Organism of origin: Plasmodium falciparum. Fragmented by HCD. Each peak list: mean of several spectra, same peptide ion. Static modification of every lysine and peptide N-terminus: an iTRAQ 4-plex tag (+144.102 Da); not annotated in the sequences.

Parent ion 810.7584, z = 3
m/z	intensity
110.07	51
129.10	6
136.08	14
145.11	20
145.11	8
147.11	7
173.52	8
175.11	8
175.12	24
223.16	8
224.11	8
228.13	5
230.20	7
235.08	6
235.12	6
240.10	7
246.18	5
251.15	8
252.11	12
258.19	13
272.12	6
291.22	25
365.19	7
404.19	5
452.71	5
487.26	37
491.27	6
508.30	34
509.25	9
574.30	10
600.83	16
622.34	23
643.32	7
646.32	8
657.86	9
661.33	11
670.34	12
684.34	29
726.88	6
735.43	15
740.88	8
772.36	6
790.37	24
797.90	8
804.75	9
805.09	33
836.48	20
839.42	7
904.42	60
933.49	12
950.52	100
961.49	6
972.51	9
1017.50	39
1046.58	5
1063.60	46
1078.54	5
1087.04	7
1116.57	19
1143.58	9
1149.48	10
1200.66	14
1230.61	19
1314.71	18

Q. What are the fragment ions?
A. 175.12: y1 +R, 508.30: y4 +PHV, 622.34: y5 +N, 735.43: y6 +I, 836.48: y7 +T, 950.52: y8 +N, 1063.60: y9 +I, 1200.66: y10 +H, 600.83: y10^2, 1314.71: y11 +N, 657.86: y11^2, 972.51: y17^2, 1087.04: y19^2 +ND, 258.19: b1 +L, 487.26: b3 +ND, 574.30: b4 +S, 661.33: b5 +S, 790.37: b6 +E, 904.42: b7 +N, 1017.50: b8 +L, 1116.57: b9 +V, 1230.61: b10 +N, 684.34: b11^2 +H, 740.88: b12^2 +I, 797.90: b13^2 +N, 491.27: y4-NH3, 933.49: y8-NH3, 1046.58: y9-NH3, 1078.54: y19-NH3^2, 643.32: b5-H2O, 772.36: b6-H2O, 839.42: b14-H2O^2, 230.20: a1, 804.75: precursor-H2O^3, 805.09: precursor-NH3^3, 223.16: internal HI-CO, 224.11: internal NH-CO, 228.13: internal NL, 235.12: internal PH, 251.15: internal HI, 252.11: internal NH, 365.19: internal NHI, 110.07: imm(H), 145.11: tag ion

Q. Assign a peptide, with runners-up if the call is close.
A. LNDSSENLVNHINTINPHVR, near certain

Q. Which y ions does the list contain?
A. y1, y4, y5, y6, y7, y8, y9, y10, y11, y17 and y19.

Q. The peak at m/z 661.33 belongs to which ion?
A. It is b5 at m/z 661.33: the first 5 residues (LNDSS), charge 1+.